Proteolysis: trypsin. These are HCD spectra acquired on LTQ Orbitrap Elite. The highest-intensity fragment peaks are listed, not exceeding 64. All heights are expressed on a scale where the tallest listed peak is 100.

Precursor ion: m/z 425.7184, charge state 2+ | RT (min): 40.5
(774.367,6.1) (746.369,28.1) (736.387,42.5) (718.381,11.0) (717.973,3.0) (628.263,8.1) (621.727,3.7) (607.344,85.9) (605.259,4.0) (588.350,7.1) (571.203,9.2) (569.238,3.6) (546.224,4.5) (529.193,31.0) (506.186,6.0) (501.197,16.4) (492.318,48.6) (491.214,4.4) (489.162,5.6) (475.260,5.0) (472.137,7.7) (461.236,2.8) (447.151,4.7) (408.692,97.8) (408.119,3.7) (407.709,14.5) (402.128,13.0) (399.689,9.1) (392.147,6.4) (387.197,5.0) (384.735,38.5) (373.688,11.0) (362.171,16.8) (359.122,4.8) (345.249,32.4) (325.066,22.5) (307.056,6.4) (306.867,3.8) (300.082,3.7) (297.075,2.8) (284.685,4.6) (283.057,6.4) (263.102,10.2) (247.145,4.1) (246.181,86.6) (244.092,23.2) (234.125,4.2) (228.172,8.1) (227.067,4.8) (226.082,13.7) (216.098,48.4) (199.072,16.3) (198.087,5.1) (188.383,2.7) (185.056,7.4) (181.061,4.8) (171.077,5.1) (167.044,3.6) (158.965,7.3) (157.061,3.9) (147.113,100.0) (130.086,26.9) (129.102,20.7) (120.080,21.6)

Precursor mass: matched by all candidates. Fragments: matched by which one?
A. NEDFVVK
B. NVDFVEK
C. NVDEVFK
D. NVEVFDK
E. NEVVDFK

Answer: A

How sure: 99%
Marked peaks:
120.080: imm F
129.102: y1-H2O
130.086: y1-NH3
147.113: y1
216.098: a2
226.082: b2-H2O
227.067: b2-NH3
228.172: y2-H2O
244.092: b2
246.181: y2
247.145: internal-FV
263.102: internal-DF
345.249: y3
359.122: b3
362.171: internal-DFV
392.147: internal-EDF
461.236: internal-DFVV
489.162: b4-NH3
491.214: internal-EDFV
492.318: y4
506.186: b4
605.259: b5
607.344: y5
718.381: y6-H2O
736.387: y6